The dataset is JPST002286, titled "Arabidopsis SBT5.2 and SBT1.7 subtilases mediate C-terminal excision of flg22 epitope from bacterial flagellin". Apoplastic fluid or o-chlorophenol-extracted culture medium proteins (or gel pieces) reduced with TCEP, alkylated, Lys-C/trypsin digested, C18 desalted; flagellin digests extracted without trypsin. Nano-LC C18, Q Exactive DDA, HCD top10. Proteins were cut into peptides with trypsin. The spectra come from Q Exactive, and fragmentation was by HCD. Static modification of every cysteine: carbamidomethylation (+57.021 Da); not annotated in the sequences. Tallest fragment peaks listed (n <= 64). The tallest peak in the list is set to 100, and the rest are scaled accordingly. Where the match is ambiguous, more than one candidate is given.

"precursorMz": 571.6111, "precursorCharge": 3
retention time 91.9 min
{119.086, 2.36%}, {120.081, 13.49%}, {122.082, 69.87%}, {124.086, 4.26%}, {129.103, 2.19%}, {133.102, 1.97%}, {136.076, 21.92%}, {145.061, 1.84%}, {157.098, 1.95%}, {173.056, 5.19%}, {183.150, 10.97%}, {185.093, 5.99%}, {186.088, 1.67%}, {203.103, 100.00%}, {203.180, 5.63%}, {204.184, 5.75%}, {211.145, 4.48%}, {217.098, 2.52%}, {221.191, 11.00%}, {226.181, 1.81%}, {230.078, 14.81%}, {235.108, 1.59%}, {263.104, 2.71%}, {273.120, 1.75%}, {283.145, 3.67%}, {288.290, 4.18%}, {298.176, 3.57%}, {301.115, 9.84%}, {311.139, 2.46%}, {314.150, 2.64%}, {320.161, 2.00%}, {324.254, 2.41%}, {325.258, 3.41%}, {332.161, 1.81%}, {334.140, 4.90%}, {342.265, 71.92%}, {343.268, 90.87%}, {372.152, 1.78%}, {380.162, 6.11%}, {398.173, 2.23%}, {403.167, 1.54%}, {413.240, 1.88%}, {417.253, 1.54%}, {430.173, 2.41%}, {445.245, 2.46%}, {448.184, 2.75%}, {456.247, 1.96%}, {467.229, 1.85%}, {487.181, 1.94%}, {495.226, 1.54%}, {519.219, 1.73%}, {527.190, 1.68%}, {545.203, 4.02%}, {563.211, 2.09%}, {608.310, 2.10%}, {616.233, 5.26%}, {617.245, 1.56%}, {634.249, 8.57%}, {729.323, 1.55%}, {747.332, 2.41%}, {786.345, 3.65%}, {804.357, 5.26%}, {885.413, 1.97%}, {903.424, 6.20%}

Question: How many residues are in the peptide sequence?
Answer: 17 residues.

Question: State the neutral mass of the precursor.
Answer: Neutral mass: 1711.811 Da; formula: (m/z − 1.00728) × 3.

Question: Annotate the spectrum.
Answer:
203.103 y2
413.240 y4
173.056 b2
230.078 b3
301.115 b4
448.184 b5
563.211 b6
634.249 b7
747.332 b8
804.357 b9
903.424 b10
185.093 y2-H2O
298.176 y3-H2O
430.173 b5-H2O
545.203 b6-H2O
616.233 b7-H2O
729.323 b8-H2O
786.345 b9-H2O
885.413 b10-H2O
145.061 a2
273.120 a4
186.088 internal GGA
314.150 internal FSP-H2O
320.161 internal GVY
332.161 internal FSP
334.140 internal AFD
380.162 internal YFS-H2O
398.173 internal YFS
445.245 internal FSPI
467.229 internal GVYF
495.226 internal YFSP
120.081 immonium F
136.076 immonium Y

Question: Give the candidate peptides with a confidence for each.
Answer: DGGAFDAIGVYFSPIPS
Confidence in the match: firm, 99%
Lower-ranked matches: none

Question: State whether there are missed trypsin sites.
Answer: No.